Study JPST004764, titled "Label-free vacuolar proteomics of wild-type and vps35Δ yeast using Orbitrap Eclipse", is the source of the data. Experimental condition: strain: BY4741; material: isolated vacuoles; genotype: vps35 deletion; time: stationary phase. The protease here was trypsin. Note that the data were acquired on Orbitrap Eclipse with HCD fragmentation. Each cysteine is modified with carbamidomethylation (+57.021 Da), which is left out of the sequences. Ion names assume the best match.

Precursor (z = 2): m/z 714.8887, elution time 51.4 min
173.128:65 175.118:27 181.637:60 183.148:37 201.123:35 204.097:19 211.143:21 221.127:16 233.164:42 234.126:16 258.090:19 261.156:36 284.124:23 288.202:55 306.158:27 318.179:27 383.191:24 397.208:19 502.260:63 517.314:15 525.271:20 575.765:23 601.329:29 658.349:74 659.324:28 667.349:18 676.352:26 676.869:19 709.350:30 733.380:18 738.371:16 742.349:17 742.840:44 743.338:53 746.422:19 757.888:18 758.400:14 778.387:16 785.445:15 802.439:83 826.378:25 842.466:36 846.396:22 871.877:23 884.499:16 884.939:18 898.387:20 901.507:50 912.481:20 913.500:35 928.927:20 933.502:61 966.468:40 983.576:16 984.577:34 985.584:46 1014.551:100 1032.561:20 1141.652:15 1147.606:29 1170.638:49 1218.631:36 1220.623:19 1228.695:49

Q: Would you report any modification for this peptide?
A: No modifications to list.

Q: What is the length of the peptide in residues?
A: The peptide has 13 residues.

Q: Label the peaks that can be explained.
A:
a_2+: 183.148
b_2+: 211.143
y_2+: 261.156
internal-PAD: 284.124
internal-PADV: 383.191
b_4+: 397.208
y_12++: 658.349
y_6+: 733.380
y_8+: 933.502
y_9-H2O+: 1014.551
y_9+: 1032.561
y_10+: 1147.606
y_11+: 1218.631

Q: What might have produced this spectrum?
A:
1) LPADVTVEMVLNK: 99%

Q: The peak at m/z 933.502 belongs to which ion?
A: The identity of the m/z 933.502 peak is y_8+: the last 8 residues (TVEMVLNK), charge 1+.

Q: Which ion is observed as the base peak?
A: The ion at m/z 1014.551 is y_9-H2O+, corresponding to the last 9 residues (VTVEMVLNK), charge 1+ after loss of water.

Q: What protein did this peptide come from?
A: Chromatin modification-related protein EAF3 (EAF3, Q12432), residues 248 to 260.

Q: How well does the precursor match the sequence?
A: Theoretical m/z 714.8920; mass error -4.6 ppm.